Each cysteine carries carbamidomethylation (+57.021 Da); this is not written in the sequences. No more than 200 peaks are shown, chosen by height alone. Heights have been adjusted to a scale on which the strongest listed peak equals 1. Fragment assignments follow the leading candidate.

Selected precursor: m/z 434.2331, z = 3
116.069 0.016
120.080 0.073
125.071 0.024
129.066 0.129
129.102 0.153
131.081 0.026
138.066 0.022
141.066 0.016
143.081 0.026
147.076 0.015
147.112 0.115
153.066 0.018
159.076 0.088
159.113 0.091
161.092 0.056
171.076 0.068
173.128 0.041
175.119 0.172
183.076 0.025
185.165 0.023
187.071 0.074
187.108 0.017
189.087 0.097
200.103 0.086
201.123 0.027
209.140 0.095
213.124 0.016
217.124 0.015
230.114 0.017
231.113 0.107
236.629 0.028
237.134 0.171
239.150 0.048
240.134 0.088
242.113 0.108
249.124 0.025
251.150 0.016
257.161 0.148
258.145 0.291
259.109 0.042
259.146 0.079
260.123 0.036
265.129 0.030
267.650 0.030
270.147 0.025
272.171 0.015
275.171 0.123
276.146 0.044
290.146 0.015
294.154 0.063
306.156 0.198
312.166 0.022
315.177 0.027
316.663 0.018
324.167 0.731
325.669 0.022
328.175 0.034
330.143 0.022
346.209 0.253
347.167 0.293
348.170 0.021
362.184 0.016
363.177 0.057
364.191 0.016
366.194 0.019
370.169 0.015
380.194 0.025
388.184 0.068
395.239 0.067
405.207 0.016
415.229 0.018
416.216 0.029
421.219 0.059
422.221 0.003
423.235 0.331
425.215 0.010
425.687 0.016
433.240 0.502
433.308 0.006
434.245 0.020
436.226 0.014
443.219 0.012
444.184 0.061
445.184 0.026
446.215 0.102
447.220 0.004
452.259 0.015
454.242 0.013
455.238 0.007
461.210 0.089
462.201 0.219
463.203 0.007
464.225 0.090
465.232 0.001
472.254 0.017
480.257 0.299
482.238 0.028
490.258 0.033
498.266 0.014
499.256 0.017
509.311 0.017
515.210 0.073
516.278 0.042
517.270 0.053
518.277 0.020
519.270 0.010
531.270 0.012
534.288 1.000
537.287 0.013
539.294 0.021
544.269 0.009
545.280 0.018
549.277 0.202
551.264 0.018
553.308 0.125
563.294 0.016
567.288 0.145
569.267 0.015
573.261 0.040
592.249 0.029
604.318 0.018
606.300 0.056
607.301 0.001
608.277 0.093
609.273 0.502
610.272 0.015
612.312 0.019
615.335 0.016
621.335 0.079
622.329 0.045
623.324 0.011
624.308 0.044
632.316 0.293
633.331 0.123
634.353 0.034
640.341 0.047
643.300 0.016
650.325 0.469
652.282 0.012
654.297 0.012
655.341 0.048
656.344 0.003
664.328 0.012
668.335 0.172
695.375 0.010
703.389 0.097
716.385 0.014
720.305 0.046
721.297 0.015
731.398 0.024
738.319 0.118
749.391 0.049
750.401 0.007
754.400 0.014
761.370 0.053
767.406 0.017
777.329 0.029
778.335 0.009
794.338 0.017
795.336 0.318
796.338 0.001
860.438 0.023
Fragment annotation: 147.112 -> y1, 275.171 -> y2, 346.209 -> y3, 217.124 -> y4^2, 534.288 -> y5, 267.650 -> y5^2, 187.108 -> b2, 324.167 -> b3, 423.235 -> b4, 480.257 -> b5, 567.288 -> b6, 668.335 -> b7, 767.406 -> b8, 129.102 -> y1-H2O, 257.161 -> y2-H2O, 258.145 -> y2-NH3, 415.229 -> y4-H2O, 416.216 -> y4-NH3, 516.278 -> y5-H2O, 306.156 -> b3-H2O, 549.277 -> b6-H2O, 650.325 -> b7-H2O, 325.669 -> b7-H2O^2, 749.391 -> b8-H2O, 159.113 -> a2, 395.239 -> a4, 452.259 -> a5, 539.294 -> a6, 640.341 -> a7, 131.081 -> internal SA-CO, 141.066 -> internal SA-H2O, 159.076 -> internal SA, 161.092 -> internal ST-CO, 171.076 -> internal ST-H2O, 173.128 -> internal TV-CO, 189.087 -> internal ST, 200.103 -> internal AQ, 201.123 -> internal TV, 209.140 -> internal VH-CO, 237.134 -> internal VH, 242.113 -> internal TSA-H2O, 260.123 -> internal TSA, 294.154 -> internal HVG, 388.184 -> internal TSAQ, 259.146 -> y2-NH3 isotope, 750.401 -> b8-H2O isotope
Suggested sequence: SVHVGSTVTSAQK
Confidence: 99%
Other candidates: none close
Modifications: none
Mass error: -0.6 ppm
Share of listed intensity explained: 52%
Bonds covered: 11 of 12
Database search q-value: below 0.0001
Protein match: Cilia- and flagella-associated protein 52 (g.14670, A0A1B6GZ07)
Residues: 328-340
Measured neutral mass: 1299.677 Da
Likely interfering peptide: AGEFNGDR (2+), giving 129.066 -> b2, 175.119 -> y1, 290.146 -> y2, 347.167 -> y3, 461.210 -> y4, 608.277 -> y5, 794.338 -> y7

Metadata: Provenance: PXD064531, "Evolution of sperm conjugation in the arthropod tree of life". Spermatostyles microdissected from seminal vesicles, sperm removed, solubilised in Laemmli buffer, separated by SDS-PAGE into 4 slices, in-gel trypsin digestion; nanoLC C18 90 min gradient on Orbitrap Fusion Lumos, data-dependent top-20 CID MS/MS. The proteins had been digested by trypsin. Data acquired on Orbitrap Fusion Lumos.